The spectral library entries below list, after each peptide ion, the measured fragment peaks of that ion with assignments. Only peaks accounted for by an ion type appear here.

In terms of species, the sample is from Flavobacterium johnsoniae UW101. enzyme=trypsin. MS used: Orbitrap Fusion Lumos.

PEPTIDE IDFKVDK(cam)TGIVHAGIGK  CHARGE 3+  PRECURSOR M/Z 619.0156
```
186.123 : 0.43 <y2-H2O>
201.122 : 0.44 <a2>
204.133 : 0.85 <y2>
229.117 : 0.76 <b2>
276.169 : 0.55 <internal-FK>
291.671 : 0.44 <y6++>
374.238 : 0.54 <y4>
445.275 : 1.00 <y5>
490.264 : 0.24 <internal-DFKV>
542.979 : 0.47 <y15+++>
569.335 : 0.25 <y11++>
582.334 : 0.97 <y6>
603.348 : 0.24 <b5>
626.852 : 0.28 <y12++>
676.385 : 0.66 <y13++>
681.401 : 0.88 <y7>
769.914 : 0.26 <b14++>
813.966 : 0.43 <y15++>
851.504 : 0.81 <y9>
871.479 : 0.40 <y16++>
871.981 : 0.53 <y16++ iso1>
952.552 : 0.57 <y10>
1252.693 : 0.36 <y12>
```
Posterior probability: 90%